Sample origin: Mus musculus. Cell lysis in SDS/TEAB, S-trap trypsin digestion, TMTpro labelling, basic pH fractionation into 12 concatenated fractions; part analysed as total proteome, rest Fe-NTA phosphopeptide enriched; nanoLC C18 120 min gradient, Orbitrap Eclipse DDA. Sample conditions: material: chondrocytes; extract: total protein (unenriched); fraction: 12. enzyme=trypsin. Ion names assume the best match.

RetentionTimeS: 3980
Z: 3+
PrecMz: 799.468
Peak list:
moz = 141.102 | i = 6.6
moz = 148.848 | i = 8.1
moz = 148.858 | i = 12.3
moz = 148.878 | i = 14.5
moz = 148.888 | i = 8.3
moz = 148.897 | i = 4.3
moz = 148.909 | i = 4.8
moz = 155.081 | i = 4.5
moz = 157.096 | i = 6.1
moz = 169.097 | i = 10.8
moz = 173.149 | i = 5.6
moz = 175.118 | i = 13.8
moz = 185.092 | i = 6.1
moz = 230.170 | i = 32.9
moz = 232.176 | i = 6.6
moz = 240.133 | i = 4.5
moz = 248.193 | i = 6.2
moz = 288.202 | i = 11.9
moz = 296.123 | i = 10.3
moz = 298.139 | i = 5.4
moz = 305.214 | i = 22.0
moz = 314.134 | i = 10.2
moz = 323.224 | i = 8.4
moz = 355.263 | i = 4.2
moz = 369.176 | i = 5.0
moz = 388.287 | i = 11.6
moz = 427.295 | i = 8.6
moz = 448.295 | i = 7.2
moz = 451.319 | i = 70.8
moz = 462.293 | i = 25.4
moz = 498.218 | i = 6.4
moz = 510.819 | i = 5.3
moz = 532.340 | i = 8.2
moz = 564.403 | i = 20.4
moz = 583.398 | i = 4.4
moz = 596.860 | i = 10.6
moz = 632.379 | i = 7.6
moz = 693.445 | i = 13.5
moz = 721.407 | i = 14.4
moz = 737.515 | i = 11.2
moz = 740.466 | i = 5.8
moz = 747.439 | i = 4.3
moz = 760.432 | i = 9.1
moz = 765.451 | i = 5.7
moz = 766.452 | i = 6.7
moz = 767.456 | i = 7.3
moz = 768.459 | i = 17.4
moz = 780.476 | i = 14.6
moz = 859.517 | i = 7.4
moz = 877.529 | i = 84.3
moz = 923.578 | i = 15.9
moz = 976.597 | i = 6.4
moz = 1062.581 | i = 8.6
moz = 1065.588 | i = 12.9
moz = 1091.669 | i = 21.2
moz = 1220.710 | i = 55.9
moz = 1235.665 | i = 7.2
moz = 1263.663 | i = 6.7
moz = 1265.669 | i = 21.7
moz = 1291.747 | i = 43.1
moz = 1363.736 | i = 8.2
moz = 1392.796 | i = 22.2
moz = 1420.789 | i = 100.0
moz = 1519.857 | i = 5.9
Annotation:
| m/z | ion |
|---|---|
| 451.319 | y1 +K[TMTpro] |
| 564.403 | y2 +I |
| 693.445 | y3 +E |
| 780.476 | y4 +S |
| 877.529 | y5 +P |
| 976.597 | y6 +V |
| 737.515 | b1 +[TMTpro]-K[TMTpro] |
| 923.578 | b3 +GE |
| 462.293 | b3^2 |
| 510.819 | b4^2 +P |
| 1091.669 | b5 +A |
| 1220.710 | b6 +E |
| 1291.747 | b7 +A |
| 1420.789 | b8 +E |
| 1519.857 | b9 +V |
| 760.432 | b9^2 |
| 859.517 | y5-H2O |
| 1392.796 | a8 |
| 141.102 | internal PA-CO |
| 157.096 | internal PS-CO |
| 169.097 | internal PA |
| 185.092 | internal PS |
| 296.123 | internal PSE-H2O |
| 298.139 | internal EPA |
| 314.134 | internal PSE |
| 369.176 | internal PAEA |
| 498.218 | internal PAEAE |
| 305.214 | cleaved tag |
Best candidate: [TMTpro]-K[TMTpro]GEPAEAEVPSEIK[TMTpro] (confident)
Chemical formula: C88[13C]21H181N19[15N]6O33 | Intensity explained: 65% | Bond coverage: 12 of 13 | Protein match: FK506-binding protein 15 (Fkbp15, Q6P9Q6) | Position in protein: 1002-1015 | Residues whose order the peaks leave open: G2-E3